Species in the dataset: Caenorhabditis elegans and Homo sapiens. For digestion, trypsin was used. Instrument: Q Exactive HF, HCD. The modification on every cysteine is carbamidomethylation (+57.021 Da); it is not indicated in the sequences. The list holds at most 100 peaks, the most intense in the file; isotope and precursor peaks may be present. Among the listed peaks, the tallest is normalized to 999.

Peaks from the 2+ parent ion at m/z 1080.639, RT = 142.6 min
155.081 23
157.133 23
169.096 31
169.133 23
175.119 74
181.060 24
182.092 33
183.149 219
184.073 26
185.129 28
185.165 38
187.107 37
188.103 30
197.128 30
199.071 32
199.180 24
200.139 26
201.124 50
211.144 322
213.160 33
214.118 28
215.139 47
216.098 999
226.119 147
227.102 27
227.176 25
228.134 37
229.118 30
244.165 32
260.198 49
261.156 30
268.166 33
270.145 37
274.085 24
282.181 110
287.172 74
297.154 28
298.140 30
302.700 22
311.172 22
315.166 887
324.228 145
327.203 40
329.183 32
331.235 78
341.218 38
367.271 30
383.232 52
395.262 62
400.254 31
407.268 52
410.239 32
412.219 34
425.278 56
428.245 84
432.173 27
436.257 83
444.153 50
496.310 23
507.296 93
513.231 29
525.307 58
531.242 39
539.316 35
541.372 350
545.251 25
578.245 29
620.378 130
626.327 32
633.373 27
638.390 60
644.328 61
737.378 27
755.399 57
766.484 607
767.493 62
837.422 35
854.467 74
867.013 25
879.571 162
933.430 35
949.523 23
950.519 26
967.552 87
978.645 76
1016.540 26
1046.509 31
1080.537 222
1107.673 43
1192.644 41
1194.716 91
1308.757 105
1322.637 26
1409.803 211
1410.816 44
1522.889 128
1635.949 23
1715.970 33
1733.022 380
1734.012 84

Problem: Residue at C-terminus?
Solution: Residue: lysine (K).

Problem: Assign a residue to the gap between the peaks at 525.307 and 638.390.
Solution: The step is 113.083; leucine or isoleucine (L/I) has residue mass 113.084 and matches it.

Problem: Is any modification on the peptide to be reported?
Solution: No, none to report.

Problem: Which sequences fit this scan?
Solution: {"TNVLPIITNSEVLPQPIAIK": "99%"}

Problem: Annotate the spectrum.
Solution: IA-CO internal = 157.133 | LP-CO internal = 183.149 | IA internal = 185.129 | VL-CO internal = 185.165 | a(2) = 188.103 | IT-H2O internal = 197.128 | b(2)-NH3 = 199.071 | II-CO internal = 199.180 | EV-CO internal = 201.124 | LP internal = 211.144 | VL internal = 213.160 | NV internal = 214.118 | IT internal = 215.139 | b(2) = 216.098 | PQ internal = 226.119 | II internal = 227.176 | EV internal = 229.118 | y(2) = 260.198 | PIA internal = 282.181 | a(3) = 287.172 | b(3)-H2O = 297.154 | b(3)-NH3 = 298.140 | ITN-H2O internal = 311.172 | b(3) = 315.166 | LPI internal = 324.228 | NVL internal = 327.203 | ITN internal = 329.183 | y(3) = 331.235 | a(4) = 400.254 | b(4)-H2O = 410.239 | PIIT internal = 425.278 | b(4) = 428.245 | TNSE internal = 432.173 | LPQP internal = 436.257 | b(5)-H2O = 507.296 | b(5) = 525.307 | PIITN internal = 539.316 | y(5) = 541.372 | b(6)-H2O = 620.378 | b(6) = 638.390 | y(7) = 766.484 | y(7) isotope = 767.493 | y(16)++ = 867.013 | y(8) = 879.571 | b(9)-NH3 = 949.523 | b(9)-NH3 isotope = 950.519 | y(9) = 978.645 | y(10) = 1107.673 | y(11) = 1194.716 | y(12) = 1308.757 | y(13) = 1409.803 | y(13) isotope = 1410.816 | y(14) = 1522.889 | y(15) = 1635.949 | y(16) = 1733.022 | y(16) isotope = 1734.012

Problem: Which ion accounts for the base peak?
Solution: m/z 216.098 is b(2): the first 2 residues (TN), charge 1+.

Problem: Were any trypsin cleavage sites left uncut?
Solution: No missed sites.

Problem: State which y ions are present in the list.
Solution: y2, y3, y5, y7, y8, y9, y10, y11, y12, y13, y14, y15 and y16.

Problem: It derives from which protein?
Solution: G domain-containing protein (C18B2.5, H2KYV3, Caenorhabditis elegans), residues 599 to 618.